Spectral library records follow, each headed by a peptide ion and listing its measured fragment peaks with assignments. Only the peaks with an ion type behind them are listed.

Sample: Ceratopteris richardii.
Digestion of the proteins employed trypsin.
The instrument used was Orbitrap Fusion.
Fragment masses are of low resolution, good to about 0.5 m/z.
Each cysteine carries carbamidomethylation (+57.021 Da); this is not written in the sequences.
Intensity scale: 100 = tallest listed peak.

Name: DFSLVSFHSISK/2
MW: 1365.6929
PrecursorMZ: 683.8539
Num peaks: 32
235.11 10 a2
263.11 8 b2
332.12 28 b3-H2O
350.14 13 b3
434.27 15 y4
445.23 25 b4-H2O
446.23 6 b4-H2O M+1
463.16 10 b4
509.45 12 y9²⁺
544.02 11 y10-H2O²⁺
552.97 44 y10²⁺
562.26 11 b5
571.29 16 y5
626.50 27 y11²⁺
631.36 7 b6-H2O
649.28 5 b6
674.57 66 p-H2O²⁺
718.44 16 y6
719.39 7 y6 M+1
805.42 100 y7
806.40 39 y7 M+1
904.46 69 y8
905.45 31 y8 M+1
933.36 12 b8
1017.51 16 y9
1018.52 8 y9 M+1
1104.48 18 y10
1105.52 10 y10 M+1
1115.46 6 b10-H2O
1133.49 9 b10
1134.55 7 b10 M+1
1220.57 5 b11
Confidence: very strong, 99%

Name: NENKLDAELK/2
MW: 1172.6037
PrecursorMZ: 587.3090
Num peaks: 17
260.24 25 y2
460.22 35 y4
465.59 25 y8²⁺
486.09 12 b4
530.34 13 y9²⁺
575.10 23 y5
576.29 11 y5 M+1
577.96 100 p-H2O²⁺
599.44 12 b5
688.27 40 y6
689.43 17 y6 M+1
714.30 25 b6
914.33 43 b8
915.41 17 b8 M+1
930.54 24 y8
1027.47 21 b9
1028.38 14 b9 M+1
Confidence: very strong, 99%